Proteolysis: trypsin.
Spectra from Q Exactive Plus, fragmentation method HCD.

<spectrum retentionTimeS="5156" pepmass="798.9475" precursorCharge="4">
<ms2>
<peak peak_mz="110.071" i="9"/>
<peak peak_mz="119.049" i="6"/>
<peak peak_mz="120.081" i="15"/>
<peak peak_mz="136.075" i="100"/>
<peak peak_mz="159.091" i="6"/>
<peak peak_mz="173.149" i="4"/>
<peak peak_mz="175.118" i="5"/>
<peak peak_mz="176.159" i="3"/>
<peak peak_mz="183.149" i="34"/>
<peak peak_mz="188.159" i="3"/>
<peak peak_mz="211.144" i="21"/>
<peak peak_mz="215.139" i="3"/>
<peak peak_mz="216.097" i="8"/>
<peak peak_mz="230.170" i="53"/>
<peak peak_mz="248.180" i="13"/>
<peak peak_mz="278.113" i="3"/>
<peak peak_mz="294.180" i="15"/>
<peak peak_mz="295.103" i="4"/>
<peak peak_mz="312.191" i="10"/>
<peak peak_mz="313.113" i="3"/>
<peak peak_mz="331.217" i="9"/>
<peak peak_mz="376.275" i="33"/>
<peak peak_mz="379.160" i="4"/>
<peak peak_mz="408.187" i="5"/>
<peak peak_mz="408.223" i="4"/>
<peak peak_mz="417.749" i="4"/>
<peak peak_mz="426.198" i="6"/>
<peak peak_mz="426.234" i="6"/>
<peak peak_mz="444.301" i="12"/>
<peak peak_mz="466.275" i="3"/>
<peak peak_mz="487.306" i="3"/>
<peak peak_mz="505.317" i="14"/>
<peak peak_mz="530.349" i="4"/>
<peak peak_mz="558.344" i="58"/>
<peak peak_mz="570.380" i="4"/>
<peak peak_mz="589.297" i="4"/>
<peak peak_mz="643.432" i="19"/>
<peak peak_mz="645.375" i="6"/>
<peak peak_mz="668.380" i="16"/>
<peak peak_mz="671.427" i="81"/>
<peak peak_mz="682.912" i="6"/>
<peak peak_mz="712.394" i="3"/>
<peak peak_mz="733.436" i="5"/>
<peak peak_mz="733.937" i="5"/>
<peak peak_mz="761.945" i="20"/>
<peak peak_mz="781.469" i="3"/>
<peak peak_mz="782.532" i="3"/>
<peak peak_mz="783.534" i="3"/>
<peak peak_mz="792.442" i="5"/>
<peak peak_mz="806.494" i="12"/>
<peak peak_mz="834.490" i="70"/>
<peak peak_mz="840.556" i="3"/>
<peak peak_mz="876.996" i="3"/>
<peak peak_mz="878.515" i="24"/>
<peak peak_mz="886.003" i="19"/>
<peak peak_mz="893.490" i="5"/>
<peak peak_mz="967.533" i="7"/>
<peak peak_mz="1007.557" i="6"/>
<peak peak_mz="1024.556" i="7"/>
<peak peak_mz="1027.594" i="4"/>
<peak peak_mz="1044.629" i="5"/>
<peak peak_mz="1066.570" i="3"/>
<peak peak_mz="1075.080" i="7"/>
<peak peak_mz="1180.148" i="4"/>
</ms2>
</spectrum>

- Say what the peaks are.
  m/z 120.081: imm. F
m/z 136.075: imm. Y
m/z 183.149: internal PL-CO
m/z 211.144: internal PL
m/z 215.139: internal LT
m/z 216.097: internal TN
m/z 230.170: whole tag
m/z 278.113: internal NY
m/z 294.180: internal PLT-H2O
m/z 312.191: internal PLT
m/z 331.217: b1
m/z 376.275: y1
m/z 379.160: internal TNY
m/z 426.234: internal PLTN
m/z 444.301: b2
m/z 487.306: y2-H2O
m/z 505.317: y2
m/z 530.349: a3
m/z 558.344: b3
m/z 589.297: internal PLTNY
m/z 643.432: a4
m/z 645.375: internal GTK(tmt)E
m/z 668.380: y3
m/z 671.427: b4
m/z 682.912: y7^2
m/z 733.436: y8^2
m/z 733.937: y8^2+i
m/z 761.945: y9^2
m/z 781.469: y4
m/z 806.494: a5
m/z 834.490: b5
m/z 876.996: y11-H2O^2
m/z 878.515: y5
m/z 886.003: y11^2
m/z 967.533: y12^2
m/z 1007.557: y6
m/z 1024.556: y13^2
m/z 1027.594: b7-NH3
m/z 1044.629: b7
m/z 1066.570: y14-NH3^2
m/z 1075.080: y14^2
m/z 1180.148: y16^2

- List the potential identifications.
  (tmt)-TINLYPLTNYTFGTK(tmt)EPLYEK(tmt)
ID confidence: high
Alternative assignments: none close

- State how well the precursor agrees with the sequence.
  Theory gives m/z 798.9504; the error is then -3.7 ppm.

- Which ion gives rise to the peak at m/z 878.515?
  m/z 878.515 is assigned as y5, that is, the last 5 residues (PLYEK), charge 1+.

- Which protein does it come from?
  Cleavage and polyadenylation specificity factor subunit 5 (Nudt21, Q9CQF3), residues 36 to 56.